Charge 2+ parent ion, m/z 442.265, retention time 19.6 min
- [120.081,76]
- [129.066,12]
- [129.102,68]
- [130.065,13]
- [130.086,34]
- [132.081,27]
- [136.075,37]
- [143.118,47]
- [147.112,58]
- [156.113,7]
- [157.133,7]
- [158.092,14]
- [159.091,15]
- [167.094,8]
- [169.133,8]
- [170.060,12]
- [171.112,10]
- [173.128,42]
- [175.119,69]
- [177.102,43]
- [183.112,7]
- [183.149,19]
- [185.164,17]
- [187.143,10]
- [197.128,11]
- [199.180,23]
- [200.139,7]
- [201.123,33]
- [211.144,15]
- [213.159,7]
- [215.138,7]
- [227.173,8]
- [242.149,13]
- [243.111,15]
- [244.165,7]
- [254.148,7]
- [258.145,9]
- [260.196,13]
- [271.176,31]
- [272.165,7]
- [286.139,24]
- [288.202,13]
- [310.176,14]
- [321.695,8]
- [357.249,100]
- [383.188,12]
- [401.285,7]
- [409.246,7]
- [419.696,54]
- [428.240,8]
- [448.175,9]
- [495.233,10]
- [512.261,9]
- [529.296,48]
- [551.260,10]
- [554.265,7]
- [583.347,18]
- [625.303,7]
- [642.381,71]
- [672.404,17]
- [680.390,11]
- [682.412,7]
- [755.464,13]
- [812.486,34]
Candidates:
1) AGIID(+57.02)PLK [fairly high]
PTMs: carbamidomethylation on D5
Calculated mass: 882.5175 Da
Share of listed intensity explained: 34%
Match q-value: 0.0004
Stretches of unproven order: none
Marked peaks: 129.066 is b2, 129.102 is y1-H2O, 130.086 is y1-NH3, 147.112 is y1, 242.149 is b3, 260.196 is y2, 321.695 is y5++, 357.249 is y3, 529.296 is y4, 642.381 is y5, 755.464 is y6, 812.486 is y7

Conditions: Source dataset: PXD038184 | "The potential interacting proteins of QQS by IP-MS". Taxonomy: Arabidopsis thaliana. The study looks for proteins that interact with QQS during Arabidopsis pollen development. Anther proteins from wild type and from plants overexpressing tagged QQS (35S:QQS-Flag or 35S:QQS-GFP) at flower stages 12-15 were immunoprecipitated with anti-Flag or GFP-Trap beads and analysed by mass spectrometry. Sample conditions: material: anthers; time: flower stage 12-15; extract: immunoprecipitate. Cleaved with trypsin. Run on LTQ, fragmented with HCD.